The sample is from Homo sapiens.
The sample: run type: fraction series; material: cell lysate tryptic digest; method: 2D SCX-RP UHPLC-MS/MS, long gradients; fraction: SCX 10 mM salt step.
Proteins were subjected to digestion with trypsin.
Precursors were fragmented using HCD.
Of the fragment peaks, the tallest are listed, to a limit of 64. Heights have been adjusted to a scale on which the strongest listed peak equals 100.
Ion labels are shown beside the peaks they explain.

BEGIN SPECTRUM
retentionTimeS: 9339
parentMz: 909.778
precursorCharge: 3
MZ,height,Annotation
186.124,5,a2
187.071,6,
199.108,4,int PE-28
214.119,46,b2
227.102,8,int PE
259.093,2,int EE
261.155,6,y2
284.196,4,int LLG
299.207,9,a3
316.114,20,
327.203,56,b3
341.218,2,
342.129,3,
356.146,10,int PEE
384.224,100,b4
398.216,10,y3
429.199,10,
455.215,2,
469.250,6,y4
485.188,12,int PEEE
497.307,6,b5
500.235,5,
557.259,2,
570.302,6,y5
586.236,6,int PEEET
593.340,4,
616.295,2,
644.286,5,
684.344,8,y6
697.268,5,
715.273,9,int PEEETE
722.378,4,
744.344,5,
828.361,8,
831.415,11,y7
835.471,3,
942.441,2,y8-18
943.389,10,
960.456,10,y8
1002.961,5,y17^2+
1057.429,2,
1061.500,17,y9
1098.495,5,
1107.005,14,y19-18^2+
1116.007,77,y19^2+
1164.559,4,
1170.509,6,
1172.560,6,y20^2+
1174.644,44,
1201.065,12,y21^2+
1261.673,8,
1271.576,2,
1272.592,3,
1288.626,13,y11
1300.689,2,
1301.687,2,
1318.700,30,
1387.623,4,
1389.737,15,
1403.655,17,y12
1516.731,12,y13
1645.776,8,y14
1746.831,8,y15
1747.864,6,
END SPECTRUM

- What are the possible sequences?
  [Carbamyl]-GLLGLPEEETELDNLTEFNTAHNK (99%)

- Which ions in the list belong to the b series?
  b2, b3, b4 and b5.

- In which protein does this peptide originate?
  Nuclear inhibitor of protein phosphatase 1 (PPP1R8, Q12972), residues 152 to 175.

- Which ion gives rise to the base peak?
  The annotation at m/z 384.224 is b4, which stands for the first 4 residues (GLLG), charge 1+.